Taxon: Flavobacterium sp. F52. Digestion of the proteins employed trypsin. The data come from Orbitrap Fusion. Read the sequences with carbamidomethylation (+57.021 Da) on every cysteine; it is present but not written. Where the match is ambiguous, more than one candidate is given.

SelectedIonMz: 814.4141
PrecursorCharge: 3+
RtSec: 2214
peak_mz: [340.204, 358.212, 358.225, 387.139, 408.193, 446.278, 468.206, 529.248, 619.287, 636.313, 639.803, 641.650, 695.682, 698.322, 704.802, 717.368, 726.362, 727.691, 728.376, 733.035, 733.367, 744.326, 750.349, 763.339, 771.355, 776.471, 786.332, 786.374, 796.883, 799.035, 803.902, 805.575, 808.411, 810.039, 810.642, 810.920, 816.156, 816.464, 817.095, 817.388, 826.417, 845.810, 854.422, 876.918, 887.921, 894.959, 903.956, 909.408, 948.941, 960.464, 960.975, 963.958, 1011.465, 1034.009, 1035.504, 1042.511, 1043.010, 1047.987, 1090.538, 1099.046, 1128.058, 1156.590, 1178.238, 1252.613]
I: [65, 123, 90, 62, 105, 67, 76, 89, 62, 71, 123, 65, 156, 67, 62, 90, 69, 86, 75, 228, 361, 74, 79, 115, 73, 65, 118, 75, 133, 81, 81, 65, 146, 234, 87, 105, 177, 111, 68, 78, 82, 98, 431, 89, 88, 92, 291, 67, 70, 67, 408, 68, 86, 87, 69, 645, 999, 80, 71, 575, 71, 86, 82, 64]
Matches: {"MIIYNVTTNIHESVHDQWLK": "90%"}
Modified residues: none; Theoretical neutral mass: 2440.2209 Da; Mass error: -0.2 ppm; Share of listed intensity explained: 57%; Bonds covered: 9 of 19; Measured neutral mass: 2440.220 Da
Explained peaks: b3-H2O = 340.204; b3 = 358.212; y3 = 446.278; y10²⁺ = 639.803; b6-NH3 = 717.368; y18³⁺ = 733.035; y18³⁺ iso1 = 733.367; b13-NH3²⁺ = 750.349; y13²⁺ = 803.902; b14²⁺ = 808.411; y6 = 826.417; y14²⁺ = 854.422; y15-H2O²⁺ = 894.959; y15²⁺ = 903.956; y16²⁺ = 960.975; y17-NH3²⁺ = 1034.009; y17²⁺ = 1042.511; y17²⁺ iso1 = 1043.010; y18-NH3²⁺ = 1090.538; y18²⁺ = 1099.046